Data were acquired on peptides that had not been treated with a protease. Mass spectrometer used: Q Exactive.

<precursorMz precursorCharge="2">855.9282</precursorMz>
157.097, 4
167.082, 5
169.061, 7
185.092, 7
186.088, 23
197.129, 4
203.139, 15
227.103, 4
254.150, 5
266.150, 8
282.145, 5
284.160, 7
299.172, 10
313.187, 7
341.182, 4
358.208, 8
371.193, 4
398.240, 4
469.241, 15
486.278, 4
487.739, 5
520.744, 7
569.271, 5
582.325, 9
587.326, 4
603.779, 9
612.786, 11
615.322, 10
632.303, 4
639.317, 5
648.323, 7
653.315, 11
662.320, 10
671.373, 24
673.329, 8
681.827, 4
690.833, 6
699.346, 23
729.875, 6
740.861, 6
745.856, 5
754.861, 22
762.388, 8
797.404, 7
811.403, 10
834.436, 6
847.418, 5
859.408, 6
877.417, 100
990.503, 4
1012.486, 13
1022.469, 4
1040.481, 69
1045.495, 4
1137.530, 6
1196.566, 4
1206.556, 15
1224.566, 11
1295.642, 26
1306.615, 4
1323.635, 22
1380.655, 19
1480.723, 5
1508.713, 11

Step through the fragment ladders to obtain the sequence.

At charge 2+, a precursor m/z of 855.9282 gives a neutral mass of 1709.842 Da.

The y ladder begins at 19.018 (water plus a proton) and is read from the C-terminus:
y2 203.139: +184.121 = possibly A + L/I (order not shown)
y ion 671.373: +468.234 = a gap (residues unknown)
y ion 834.436: +163.063 = Y
Remaining mass between the last y ion and MH+: 876.41 = a gap (residues unknown)

Take a proton (1.007) as the start and read the b series from the N-terminus:
b ion 486.278: +485.271 = a gap (residues unknown)
b ion 615.322: +129.044 = E
b ion 762.388: +147.066 = F
b ion 877.417: +115.029 = D
b ion 1040.481: +163.064 = Y
b ion 1137.530: +97.049 = P
b ion 1224.566: +87.036 = S
b ion 1323.635: +99.069 = V
b ion 1380.655: +57.020 = G
b ion 1508.713: +128.058 = Q
What is left from the last b ion to MH+ less water: 184.13 = possibly A + L/I (order not shown)

Putting the steps together: <gap 485.271>EFDYPSVGQ<gap 184.121>. This is not a full sequence.

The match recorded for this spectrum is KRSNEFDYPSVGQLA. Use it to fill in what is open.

485.271: KRSN, 485.271 by calculation
184.121: LA, 184.121 by calculation
Calculated mass 1709.837 Da; observed 1709.842 Da.

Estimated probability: 99%
Assigned peaks: internal VG (157.097), internal PS-H2O (167.082), internal PS (185.092), internal GQ (186.088), y_2 (203.139), internal PSV-H2O (266.150), internal PSV (284.160), internal GQL (299.172), y_3-H2O (313.187), internal PSVG (341.182), y_4-NH3 (371.193), internal VGQL (398.240), internal PSVGQ (469.241), b_4 (486.278), b_8^2+ (520.744), b_9^2+ (569.271), internal PSVGQL (582.325), a_5 (587.326), b_10-H2O^2+ (603.779), b_10^2+ (612.786), b_5 (615.322), b_11-H2O^2+ (653.315), b_11^2+ (662.320), y_7 (671.373), b_12-H2O^2+ (681.827), b_12^2+ (690.833), b_13-H2O^2+ (745.856), b_13^2+ (754.861), b_6 (762.388), b_14^2+ (811.403), y_8 (834.436), precursor-NH3^2+ (847.418), b_7-H2O (859.408), b_7 (877.417), a_8 (1012.486), b_8-H2O (1022.469), b_8 (1040.481), b_9 (1137.530), a_10 (1196.566), b_10-H2O (1206.556), b_10 (1224.566), a_11 (1295.642), b_11-NH3 (1306.615), b_11 (1323.635), b_12 (1380.655), a_13 (1480.723), b_13 (1508.713)